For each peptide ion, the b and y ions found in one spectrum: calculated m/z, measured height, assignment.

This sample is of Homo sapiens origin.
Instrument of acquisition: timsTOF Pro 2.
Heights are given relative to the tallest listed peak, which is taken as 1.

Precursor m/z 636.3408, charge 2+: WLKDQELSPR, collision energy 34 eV
272.172|0.485 = y2
300.171|0.427 = b2
472.288|0.618 = y4
543.293|1.000 = b4
601.330|0.956 = y5
729.389|0.382 = y6
844.416|0.427 = y7
972.511|0.353 = y8
1000.510|0.323 = b8
1085.595|0.721 = y9

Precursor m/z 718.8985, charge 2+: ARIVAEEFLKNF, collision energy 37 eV
280.129|0.270 = y2
408.224|0.315 = y3
440.298|1.000 = b4
511.335|0.124 = b5
521.308|0.281 = y4
640.378|0.540 = b6
668.377|0.124 = y5
769.420|0.326 = b7
916.489|0.315 = b8
926.462|0.146 = y7
997.499|0.551 = y8
1029.573|0.641 = b9
1157.668|0.472 = b10

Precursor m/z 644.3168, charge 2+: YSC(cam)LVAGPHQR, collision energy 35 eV
303.178|0.283 = y2
411.133|0.080 = b3
524.217|0.134 = b4
537.289|0.257 = y4
594.311|0.668 = y5
623.286|0.053 = b5
665.348|1.000 = y6
764.416|0.289 = y7
877.500|0.059 = y8
1037.531|0.160 = y9

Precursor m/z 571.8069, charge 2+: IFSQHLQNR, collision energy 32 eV
261.160|0.090 = b2
417.220|0.535 = y3
530.305|0.549 = y4
613.309|0.347 = b5
667.363|1.000 = y5
726.393|0.188 = b6
795.422|0.167 = y6
882.454|0.326 = y7
1029.522|0.160 = y8

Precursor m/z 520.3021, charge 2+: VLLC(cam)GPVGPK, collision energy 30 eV
244.166|0.357 = y2
301.187|0.156 = y3
497.308|0.162 = y5
554.330|1.000 = y6
714.360|0.903 = y7
827.444|0.669 = y8
940.528|0.130 = y9

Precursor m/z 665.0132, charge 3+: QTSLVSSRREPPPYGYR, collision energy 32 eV
230.114|0.130 = b2
425.216|0.435 = y7++
508.286|0.522 = b9++
567.788|0.511 = y9++
572.807|0.500 = b10++
616.330|1.000 = b6
732.871|0.533 = y12++
828.429|0.522 = b15++
849.425|0.554 = y7
978.468|0.304 = y8